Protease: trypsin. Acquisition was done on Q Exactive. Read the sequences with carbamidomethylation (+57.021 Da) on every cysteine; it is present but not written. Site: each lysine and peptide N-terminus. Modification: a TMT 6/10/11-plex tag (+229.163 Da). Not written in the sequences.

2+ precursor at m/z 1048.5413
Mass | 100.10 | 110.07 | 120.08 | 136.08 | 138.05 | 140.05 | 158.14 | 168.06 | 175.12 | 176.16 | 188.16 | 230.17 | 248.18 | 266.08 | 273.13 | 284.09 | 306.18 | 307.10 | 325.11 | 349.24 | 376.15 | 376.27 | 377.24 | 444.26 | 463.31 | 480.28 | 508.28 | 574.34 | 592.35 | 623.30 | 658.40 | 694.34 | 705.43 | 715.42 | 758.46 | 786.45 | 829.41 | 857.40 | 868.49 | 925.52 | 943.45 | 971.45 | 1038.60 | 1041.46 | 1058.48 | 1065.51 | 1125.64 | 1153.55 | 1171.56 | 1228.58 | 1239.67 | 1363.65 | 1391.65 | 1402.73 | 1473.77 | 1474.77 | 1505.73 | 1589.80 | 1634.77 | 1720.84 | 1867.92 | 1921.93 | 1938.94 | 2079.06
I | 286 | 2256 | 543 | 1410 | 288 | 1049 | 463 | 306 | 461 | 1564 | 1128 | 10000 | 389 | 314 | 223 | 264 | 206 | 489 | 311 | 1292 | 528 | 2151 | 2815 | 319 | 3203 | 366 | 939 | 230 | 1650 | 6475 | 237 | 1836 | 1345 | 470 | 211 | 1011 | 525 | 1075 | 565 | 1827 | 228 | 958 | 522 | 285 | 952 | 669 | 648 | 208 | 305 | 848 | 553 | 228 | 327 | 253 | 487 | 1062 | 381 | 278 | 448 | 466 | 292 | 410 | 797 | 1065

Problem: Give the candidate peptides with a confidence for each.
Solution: FMDAYNSLGYLESK
Probability correct: 0.99

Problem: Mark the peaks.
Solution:
ion	m/z
imm(F)	120.08
imm(Y)	136.08
intact tag	230.17
a(1)	349.24
y(1)	376.27
b(1)	377.24
y(2)	463.31
a(2)	480.28
b(2)	508.28
y(3)-H2O	574.34
y(3)	592.35
b(3)	623.30
b(4)	694.34
y(4)	705.43
a(5)	829.41
b(5)	857.40
y(5)	868.49
y(6)	925.52
a(6)	943.45
b(6)	971.45
y(7)	1038.60
b(7)	1058.48
y(8)	1125.64
b(8)-H2O	1153.55
b(8)	1171.56
b(9)	1228.58
y(9)	1239.67
a(10)	1363.65
b(10)	1391.65
y(10)	1402.73
y(11)	1473.77